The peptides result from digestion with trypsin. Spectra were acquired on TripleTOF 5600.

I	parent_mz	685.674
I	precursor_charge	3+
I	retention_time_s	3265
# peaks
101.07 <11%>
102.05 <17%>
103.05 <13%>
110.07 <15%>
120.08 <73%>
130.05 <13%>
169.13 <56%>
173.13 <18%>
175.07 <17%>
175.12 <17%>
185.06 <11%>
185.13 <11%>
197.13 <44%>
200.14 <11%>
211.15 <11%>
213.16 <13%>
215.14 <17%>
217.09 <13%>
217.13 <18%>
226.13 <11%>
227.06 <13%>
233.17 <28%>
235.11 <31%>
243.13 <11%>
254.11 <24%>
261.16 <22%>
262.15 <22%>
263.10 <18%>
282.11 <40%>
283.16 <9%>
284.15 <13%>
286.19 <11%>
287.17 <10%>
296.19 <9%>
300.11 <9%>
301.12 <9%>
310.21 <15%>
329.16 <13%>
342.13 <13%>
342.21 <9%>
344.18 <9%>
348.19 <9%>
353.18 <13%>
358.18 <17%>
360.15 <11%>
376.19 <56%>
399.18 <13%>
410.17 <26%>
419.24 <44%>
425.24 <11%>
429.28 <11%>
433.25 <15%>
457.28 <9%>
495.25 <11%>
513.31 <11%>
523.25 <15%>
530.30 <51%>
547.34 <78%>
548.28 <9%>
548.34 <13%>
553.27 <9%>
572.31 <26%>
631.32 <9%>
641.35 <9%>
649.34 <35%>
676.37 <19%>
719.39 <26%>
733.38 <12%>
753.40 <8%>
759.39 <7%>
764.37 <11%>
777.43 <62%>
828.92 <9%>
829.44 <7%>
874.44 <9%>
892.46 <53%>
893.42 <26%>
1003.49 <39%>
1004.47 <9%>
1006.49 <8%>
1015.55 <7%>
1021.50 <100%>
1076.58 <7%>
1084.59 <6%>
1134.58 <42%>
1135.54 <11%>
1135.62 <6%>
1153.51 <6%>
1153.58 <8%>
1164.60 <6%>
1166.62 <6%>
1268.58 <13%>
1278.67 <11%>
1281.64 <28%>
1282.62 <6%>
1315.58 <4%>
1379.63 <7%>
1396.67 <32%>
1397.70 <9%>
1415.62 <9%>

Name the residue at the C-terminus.
Lysine (K).

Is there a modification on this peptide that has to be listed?
Nope.

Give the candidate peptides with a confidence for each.
DSPVLFDFIEDTEPFRK (high, 99%)

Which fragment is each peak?
ion	m/z
imm E	102.05
imm F	120.08
a2	175.07
b2-H2O	185.06
y3-NH3++	217.13
b3-H2O	282.11
y2-NH3	286.19
b3	300.11
int PVL	310.21
b4	399.18
int FDF	410.17
y3-NH3	433.25
int LFDF	523.25
y4-NH3	530.30
y4	547.34
int PVLFD	572.31
y5	676.37
y6	777.43
y13++	828.92
y7-H2O	874.44
y7	892.46
y8-H2O	1003.49
y8-NH3	1004.47
y8	1021.50
y9	1134.58
y10	1281.64
b12	1379.63
y11	1396.67

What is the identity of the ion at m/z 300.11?
The peak at m/z 300.11 is the ion b3, which here means the first 3 residues (DSP), charge 1+.

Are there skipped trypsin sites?
1 found, after R16.